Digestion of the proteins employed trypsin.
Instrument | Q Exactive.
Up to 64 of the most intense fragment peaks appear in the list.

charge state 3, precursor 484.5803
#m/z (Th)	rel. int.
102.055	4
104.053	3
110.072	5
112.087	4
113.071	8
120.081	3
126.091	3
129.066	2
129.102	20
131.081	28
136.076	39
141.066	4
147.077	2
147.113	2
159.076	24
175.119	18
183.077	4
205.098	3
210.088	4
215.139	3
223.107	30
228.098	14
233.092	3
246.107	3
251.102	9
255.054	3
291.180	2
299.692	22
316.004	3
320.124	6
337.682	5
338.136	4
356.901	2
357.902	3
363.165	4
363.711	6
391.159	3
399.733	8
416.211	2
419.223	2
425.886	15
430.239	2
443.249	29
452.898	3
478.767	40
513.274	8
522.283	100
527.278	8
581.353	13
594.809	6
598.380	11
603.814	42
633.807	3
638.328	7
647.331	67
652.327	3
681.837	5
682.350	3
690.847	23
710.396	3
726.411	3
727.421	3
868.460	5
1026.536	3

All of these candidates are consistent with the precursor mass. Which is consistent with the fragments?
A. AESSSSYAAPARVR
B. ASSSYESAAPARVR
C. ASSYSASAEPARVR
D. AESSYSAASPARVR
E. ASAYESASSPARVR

Select C (ASSYSASAEPARVR). b and y ions that find a matching peak: 4 for A, 9 for B, 13 for C, 4 for D and 6 for E.

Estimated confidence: very high
Peak assignments:
102.055  imm E
112.087  imm R-NH3
131.081  a2
136.076  imm Y
141.066  b2-H2O
159.076  b2
175.119  y1
223.107  internal-SY-CO
228.098  b3-H2O
233.092  internal-SY-H2O
246.107  b3
251.102  internal-SY
291.180  y5-NH3²⁺
299.692  y5²⁺
320.124  internal-SSY-H2O
338.136  internal-SSY
391.159  b4-H2O
399.733  y7²⁺
443.249  y8²⁺
478.767  y9²⁺
513.274  y10-H2O²⁺
522.283  y10²⁺
581.353  y5-NH3
594.809  y11-H2O²⁺
598.380  y5
603.814  y11²⁺
638.328  y12-H2O²⁺
647.331  y12²⁺
681.837  y13-H2O²⁺
690.847  y13²⁺
710.396  y6-NH3
727.421  y6
868.460  y8-NH3
1026.536  y10-NH3